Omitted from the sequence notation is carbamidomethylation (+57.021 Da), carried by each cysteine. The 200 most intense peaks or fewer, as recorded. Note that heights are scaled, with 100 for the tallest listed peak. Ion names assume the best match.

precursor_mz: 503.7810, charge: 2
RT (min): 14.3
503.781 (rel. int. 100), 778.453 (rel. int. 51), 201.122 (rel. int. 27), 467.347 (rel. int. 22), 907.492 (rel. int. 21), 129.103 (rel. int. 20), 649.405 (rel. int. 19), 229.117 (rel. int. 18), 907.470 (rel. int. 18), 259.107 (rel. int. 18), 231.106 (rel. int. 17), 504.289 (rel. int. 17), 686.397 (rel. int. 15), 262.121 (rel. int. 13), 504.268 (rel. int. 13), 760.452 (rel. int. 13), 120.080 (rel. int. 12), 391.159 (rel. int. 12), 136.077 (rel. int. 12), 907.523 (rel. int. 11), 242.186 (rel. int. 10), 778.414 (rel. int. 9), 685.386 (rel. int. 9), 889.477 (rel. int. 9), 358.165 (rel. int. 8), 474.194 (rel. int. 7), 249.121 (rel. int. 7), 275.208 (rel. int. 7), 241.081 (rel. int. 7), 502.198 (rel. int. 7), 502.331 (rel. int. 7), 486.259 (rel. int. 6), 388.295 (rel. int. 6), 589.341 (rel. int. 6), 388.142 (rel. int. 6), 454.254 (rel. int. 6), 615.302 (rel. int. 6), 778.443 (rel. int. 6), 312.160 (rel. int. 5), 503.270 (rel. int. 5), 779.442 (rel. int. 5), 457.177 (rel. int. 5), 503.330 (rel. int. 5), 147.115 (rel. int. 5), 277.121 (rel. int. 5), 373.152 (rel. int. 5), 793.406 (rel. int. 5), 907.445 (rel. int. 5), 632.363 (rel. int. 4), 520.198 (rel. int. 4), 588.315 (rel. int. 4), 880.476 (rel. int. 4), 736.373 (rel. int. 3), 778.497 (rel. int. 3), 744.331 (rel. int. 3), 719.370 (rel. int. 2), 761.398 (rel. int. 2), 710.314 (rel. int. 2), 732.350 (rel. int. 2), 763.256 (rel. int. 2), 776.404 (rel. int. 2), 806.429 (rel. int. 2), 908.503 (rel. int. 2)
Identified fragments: 503.781 -> precursor^2, 201.122 -> a2, 907.492 -> y7, 129.103 -> y1-H2O, 649.405 -> y5, 229.117 -> b2, 760.452 -> y6-H2O, 120.080 -> imm. F, 889.477 -> y7-H2O, 358.165 -> b3, 275.208 -> y2, 388.295 -> y3, 454.254 -> y7^2, 778.443 -> y6, 779.442 -> y6 13C, 147.115 -> y1, 732.350 -> b6, 908.503 -> y7 13C
Call: VEEFNLKK (99%)
Elemental formula: C46H75N11O14
Precursor mass error: -2.0 ppm
Intensity explained: 43%
Bonds covered: 6 of 7
Order not shown by the fragments: F4-N5

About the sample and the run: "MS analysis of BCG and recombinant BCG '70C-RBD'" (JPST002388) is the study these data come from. Digestion of the proteins employed trypsin. Instrument of acquisition: TripleTOF 5600.